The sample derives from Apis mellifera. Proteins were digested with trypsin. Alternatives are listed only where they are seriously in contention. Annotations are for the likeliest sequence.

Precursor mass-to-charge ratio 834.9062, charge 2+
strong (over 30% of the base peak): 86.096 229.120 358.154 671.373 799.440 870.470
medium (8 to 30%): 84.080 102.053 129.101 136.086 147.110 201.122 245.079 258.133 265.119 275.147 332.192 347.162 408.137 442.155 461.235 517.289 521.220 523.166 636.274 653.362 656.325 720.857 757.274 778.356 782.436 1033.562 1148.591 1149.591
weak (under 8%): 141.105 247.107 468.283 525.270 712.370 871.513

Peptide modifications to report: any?
Modifications to report: none.

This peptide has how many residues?
Residue count: 14.

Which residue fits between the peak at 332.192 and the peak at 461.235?
Gap 129.043: glutamate (E), residue mass 129.043.

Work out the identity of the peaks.
147.11 y1 +K; 332.19 y3 +GQ; 461.24 y4 +E; 671.37 y6 +PL; 799.44 y7 +K; 870.47 y8 +A; 1033.56 y9 +Y; 517.29 y9++; 1148.59 y10 +D; 656.33 y11++ +Y; 720.86 y12++ +E; 778.36 y13++ +D; 229.12 b2 +ID; 358.15 b3 +E; 521.22 b4 +Y; 636.27 b5 +D; 129.10 y1-H2O; 653.36 y6-H2O; 782.44 y7-NH3; 201.12 a2; 245.08 DE internal; 408.14 DEY internal; 442.16 YDY internal; 468.28 KPLE internal; 523.17 DEYD internal; 525.27 PLEGQ internal; 84.08 K-NH3 immonium; 86.10 L/I immonium; 102.05 E immonium; 1149.59 y10 iso1

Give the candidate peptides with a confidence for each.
{"IDEYDYAKPLEGQK": "99%"}

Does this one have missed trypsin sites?
Missed sites: 0.

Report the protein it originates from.
Succinate dehydrogenase [ubiquinone] flavoprotein subunit, mitochondrial (408734, A0A7M7M0E1), residues 601 to 614.

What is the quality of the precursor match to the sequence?
Calculated m/z 834.9094 implies an error of -3.8 ppm.

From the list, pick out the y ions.
y1, y3, y4, y6, y7, y8, y9, y10, y11, y12 and y13.